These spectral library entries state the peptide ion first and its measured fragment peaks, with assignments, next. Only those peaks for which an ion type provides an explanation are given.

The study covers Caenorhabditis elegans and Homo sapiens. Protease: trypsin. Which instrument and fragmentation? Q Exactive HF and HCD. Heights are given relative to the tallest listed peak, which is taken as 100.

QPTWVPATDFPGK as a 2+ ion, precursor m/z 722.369
101.072 8 a1
120.081 29 immonium F
129.103 16 y1-H2O
130.087 12 y1-NH3
147.113 23 y1
159.092 59 immonium W
169.097 9 PA internal
186.124 11 y2-H2O
187.108 27 y2-NH3
204.134 29 y2
208.108 27 b2-H2O
209.092 9 b2-NH3
260.140 24 TW-CO internal
283.177 10 y3-H2O
288.134 29 TW internal
301.187 100 y3
310.140 10 b3-NH3
385.171 23 PATD internal
448.256 38 y4
495.238 9 b4-H2O
496.219 28 b4-NH3
532.242 26 PATDF internal
594.304 18 b5-H2O
713.365 25 precursor-H2O++
832.422 80 y8
931.490 10 y9
978.469 36 b9-H2O
1125.536 17 b10-H2O
ID confidence: high

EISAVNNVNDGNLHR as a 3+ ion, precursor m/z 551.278
131.082 19 SA-CO internal
143.118 13 AV-CO internal
159.077 22 SA internal
171.113 8 AV internal
175.119 39 y1
186.124 12 VN-CO internal
214.119 18 VN internal
215.139 100 a2
225.124 13 b2-H2O
229.094 32 NN internal
243.134 11 b2
258.145 8 SAV internal
312.155 20 b3-H2O
328.161 19 VNN internal
383.193 14 b4-H2O
413.201 7 y7++
425.261 8 y3
568.267 11 y10-NH3++
596.327 44 y5
711.355 21 y6
808.371 13 y7-NH3
825.398 78 y7
924.465 21 y8
1038.506 10 y9
1152.553 14 y10
ID confidence: high

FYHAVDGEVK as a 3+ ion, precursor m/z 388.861
84.045 5 immonium E-H2O
84.081 11 immonium K-NH3
102.055 6 immonium E
110.072 20 immonium H
120.081 100 immonium F
129.102 19 y1-H2O
130.086 14 y1-NH3
136.076 6 immonium Y
147.113 24 y1
173.056 3 DG internal
187.072 3 GE internal
209.104 6 HA internal
246.182 19 y2
273.134 6 YH-CO internal
301.129 22 YH internal
302.098 9 DGE internal
357.214 3 y3-H2O
372.165 8 YHA internal
401.167 3 VDGE internal
427.721 9 y8++
430.190 3 b3-H2O
432.245 7 y4
448.199 12 b3
519.240 5 b4
547.271 8 y5
717.381 9 y7
ID confidence: high

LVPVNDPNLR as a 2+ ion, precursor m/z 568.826
86.097 94 immonium L/I
175.119 42 y1
185.165 49 a2
213.160 11 b2
426.197 15 PVND internal
462.749 39 y8++
499.300 100 y4
728.369 63 y6
827.439 23 y7
924.491 35 y8
ID confidence: high